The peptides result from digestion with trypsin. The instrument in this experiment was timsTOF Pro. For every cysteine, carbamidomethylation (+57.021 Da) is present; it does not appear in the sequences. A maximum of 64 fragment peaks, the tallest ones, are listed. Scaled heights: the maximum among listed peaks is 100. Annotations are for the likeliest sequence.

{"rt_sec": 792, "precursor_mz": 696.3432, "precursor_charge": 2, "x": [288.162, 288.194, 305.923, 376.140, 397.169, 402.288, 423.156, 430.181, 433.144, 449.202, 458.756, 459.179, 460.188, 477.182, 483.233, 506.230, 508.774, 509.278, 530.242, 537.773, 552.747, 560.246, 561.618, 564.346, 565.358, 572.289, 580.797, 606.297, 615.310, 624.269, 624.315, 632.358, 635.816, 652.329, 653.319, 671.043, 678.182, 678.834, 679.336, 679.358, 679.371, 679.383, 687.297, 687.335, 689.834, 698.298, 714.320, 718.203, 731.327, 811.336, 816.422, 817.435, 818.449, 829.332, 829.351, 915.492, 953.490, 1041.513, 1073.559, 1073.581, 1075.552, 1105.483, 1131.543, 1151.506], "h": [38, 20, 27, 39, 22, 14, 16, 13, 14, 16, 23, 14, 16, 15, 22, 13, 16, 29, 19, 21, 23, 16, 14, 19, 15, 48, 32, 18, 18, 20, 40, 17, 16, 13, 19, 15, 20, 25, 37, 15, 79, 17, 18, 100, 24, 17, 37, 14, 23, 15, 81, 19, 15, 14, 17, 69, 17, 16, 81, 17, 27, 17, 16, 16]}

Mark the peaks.
mz,ion
288.194,y2
564.346,y4
679.383,y5
816.422,y6
915.492,y7
508.774,y8++
1073.581,y9
580.797,y10++
624.315,y11++
376.140,b5
477.182,b6
552.747,b11++
572.289,y10-NH3++
615.310,y11-H2O++
459.179,b6-H2O
687.335,precursor-H2O++

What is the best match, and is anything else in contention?
SGSSGTVHDYIIR [99%]

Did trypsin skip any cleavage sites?
Zero.

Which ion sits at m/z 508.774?
The signal at m/z 508.774 is annotated y8++: the last 8 residues (TVHDYIIR), charge 2+.

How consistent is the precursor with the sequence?
-8.8 ppm, based on a calculated m/z of 696.3493.

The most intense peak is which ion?
What appears at m/z 687.335 is precursor-H2O++, namely the whole peptide after loss of water.